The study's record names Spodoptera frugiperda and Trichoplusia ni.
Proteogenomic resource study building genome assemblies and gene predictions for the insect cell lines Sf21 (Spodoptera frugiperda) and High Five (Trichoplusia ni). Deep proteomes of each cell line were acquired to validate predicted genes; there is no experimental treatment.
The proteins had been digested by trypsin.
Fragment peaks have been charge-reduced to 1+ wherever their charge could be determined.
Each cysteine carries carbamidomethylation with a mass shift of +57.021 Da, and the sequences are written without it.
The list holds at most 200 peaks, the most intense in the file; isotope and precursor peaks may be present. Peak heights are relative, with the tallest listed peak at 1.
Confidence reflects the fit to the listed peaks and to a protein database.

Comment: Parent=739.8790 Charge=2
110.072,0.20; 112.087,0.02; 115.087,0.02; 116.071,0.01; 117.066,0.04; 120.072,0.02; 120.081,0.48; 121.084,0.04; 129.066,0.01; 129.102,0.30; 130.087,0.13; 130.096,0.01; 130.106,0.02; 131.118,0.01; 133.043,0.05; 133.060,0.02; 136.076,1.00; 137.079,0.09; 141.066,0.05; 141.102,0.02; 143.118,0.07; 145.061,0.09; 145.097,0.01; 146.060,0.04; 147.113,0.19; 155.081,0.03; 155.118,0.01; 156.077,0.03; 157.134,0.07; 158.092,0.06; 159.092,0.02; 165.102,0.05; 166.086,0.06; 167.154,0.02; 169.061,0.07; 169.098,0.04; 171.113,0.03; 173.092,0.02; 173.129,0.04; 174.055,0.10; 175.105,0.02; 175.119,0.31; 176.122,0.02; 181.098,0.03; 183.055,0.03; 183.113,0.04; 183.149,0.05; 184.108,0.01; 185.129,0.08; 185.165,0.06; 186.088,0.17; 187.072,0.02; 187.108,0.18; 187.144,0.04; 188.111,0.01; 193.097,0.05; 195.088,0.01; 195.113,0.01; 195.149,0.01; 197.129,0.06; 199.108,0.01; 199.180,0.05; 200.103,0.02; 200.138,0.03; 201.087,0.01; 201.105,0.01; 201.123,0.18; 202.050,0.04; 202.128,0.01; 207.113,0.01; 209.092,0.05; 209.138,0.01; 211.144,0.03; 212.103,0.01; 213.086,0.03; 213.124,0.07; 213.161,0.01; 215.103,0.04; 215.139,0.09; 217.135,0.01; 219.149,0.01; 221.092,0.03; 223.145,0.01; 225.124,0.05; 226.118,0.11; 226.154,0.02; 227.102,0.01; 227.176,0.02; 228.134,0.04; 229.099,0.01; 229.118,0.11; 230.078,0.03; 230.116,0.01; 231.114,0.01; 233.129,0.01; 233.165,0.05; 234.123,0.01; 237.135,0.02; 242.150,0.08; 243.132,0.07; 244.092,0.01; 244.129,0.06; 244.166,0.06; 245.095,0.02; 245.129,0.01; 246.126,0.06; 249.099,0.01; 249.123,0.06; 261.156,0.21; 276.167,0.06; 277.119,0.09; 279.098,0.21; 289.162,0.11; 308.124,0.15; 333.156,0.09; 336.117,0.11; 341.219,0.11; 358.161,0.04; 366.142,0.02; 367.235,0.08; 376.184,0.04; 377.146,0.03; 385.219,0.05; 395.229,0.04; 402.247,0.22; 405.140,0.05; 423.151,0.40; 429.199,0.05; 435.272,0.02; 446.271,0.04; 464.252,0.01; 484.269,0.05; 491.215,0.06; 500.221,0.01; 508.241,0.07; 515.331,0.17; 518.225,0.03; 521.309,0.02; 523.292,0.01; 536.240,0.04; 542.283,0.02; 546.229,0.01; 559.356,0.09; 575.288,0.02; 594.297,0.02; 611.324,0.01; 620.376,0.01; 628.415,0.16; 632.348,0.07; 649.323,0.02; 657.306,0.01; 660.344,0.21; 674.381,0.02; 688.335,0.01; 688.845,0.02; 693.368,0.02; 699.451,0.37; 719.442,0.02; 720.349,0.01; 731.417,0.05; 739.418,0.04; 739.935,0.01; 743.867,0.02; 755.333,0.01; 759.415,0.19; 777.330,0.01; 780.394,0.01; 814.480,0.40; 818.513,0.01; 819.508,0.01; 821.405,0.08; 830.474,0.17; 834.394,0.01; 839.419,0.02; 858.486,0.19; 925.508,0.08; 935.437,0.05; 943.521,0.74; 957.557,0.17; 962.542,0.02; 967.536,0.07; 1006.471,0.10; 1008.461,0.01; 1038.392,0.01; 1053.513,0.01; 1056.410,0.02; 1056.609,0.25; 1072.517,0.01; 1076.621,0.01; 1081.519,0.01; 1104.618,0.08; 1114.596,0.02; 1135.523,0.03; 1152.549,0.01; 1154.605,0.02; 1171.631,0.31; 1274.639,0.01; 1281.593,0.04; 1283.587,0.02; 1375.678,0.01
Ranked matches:
#1 SGYDIEDALILNR	99%
Chemical formula: C64H103N17O23
Calculated monoisotopic mass: 1477.7413 Da
Mass error: +1.5 ppm
Explained intensity: 48%
Bonds covered: 11 of 12
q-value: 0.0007
Termini: one end was not made by the enzyme
Fragment assignments: y1 = 175.119, y2 = 289.162, y3 = 402.247, y4 = 515.331, y5 = 628.415, y6 = 699.451, y7 = 814.480, y8 = 943.521, y9 = 1056.609, y10 = 1171.631, b2 = 145.061, b3 = 308.124, b4 = 423.151, b5 = 536.240, y1-NH3 = 158.092, y3-NH3 = 385.219, y8-H2O = 925.508, y10-NH3 = 1154.605, b4-H2O = 405.140, b5-H2O = 518.225, a2 = 117.066, a5 = 508.241, int(AL-CO) = 157.134, int(AL) = 185.129, int(DA) = 187.072, int(GY-CO) = 193.097, int(LI-CO) = 199.180, int(LN-CO) = 200.138, int(DI-CO) = 201.123, int(IE-CO) = 215.139, int(GY) = 221.092, int(IE-H2O) = 225.124, int(LI) = 227.176, int(LN) = 228.134, int(DI) = 229.118, int(IE) = 243.132, int(YD) = 279.098, int(GYD) = 336.117, int(ILN) = 341.219, int(DIE) = 358.161, int(IEDA) = 429.199, R-NH3 immonium = 112.087, Y immonium = 136.076, Y immonium iso1 = 137.079, y1 iso1 = 176.122, int(DI-CO) iso1 = 202.128